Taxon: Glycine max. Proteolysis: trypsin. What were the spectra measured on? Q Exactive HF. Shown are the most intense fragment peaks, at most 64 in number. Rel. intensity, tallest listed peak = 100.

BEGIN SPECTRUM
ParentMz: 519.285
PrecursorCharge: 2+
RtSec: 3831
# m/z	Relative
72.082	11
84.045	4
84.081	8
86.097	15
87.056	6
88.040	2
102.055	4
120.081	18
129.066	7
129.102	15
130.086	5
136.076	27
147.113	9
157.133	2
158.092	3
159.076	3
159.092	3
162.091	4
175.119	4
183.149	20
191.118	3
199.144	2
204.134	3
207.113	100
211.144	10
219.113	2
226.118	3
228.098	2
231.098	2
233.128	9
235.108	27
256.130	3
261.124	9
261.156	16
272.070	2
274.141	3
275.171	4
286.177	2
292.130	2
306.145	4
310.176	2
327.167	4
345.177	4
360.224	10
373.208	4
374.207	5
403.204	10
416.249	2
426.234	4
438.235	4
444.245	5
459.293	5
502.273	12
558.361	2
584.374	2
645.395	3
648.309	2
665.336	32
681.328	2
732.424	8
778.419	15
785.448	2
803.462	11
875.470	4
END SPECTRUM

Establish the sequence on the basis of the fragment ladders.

With a charge of 2+, the precursor at m/z 519.285 amounts to 1036.555 Da as a neutral molecule.

The y-ion series, read from the C-terminus, with a start of 19.018 (water plus a proton):
y1 147.113: +128.095 = K
y2 261.156: +114.043 = N
y3 360.224: +99.068 = V
y4 459.293: +99.069 = V
y5 558.361: +99.068 = V
y6 645.395: +87.034 = S
y7 732.424: +87.029 = S
y8 803.462: +71.038 = A
The whole peptide (MH+) lies 234.10 above the last y ion, matching a mass that would fit A + Y, or F + S, or H + P

Start at 1.007 (a proton) and follow the b series from the N-terminus:
b2 235.108: +234.101 = a mass that would fit A + Y, or F + S, or H + P
b3 306.145: +71.037 = A

Together the steps give (234.101 Da)ASSVVVNK, with each open stretch written as its mass.

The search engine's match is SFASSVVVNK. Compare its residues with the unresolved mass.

SF accounts for the 234.101 gap (calc. 234.100).
Its calculated mass is 1036.555 Da, and the precursor gives 1036.555.

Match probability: 99%
Fragment ions:
mz,ion
147.113,y1
261.156,y2
360.224,y3
459.293,y4
558.361,y5
645.395,y6
732.424,y7
803.462,y8
235.108,b2
306.145,b3
129.102,y1-H2O
130.086,y1-NH3
785.448,y8-H2O
207.113,a2
159.076,internal AS
191.118,internal FA-CO
199.144,internal VV
219.113,internal FA
256.130,internal SSV-H2O
274.141,internal SSV
286.177,internal SVV
345.177,internal ASSV
373.208,internal SSVV
72.082,imm(V)
84.081,imm(K-NH3)
87.056,imm(N)
120.081,imm(F)
Further peaks fit a co-eluting peptide: YPIYVGGNR (2+, m/z 519.77): y1 175.119, b2 261.124, b3 374.207, y4 403.204, y5 502.273, y6 665.336, y7 778.419, y8 875.470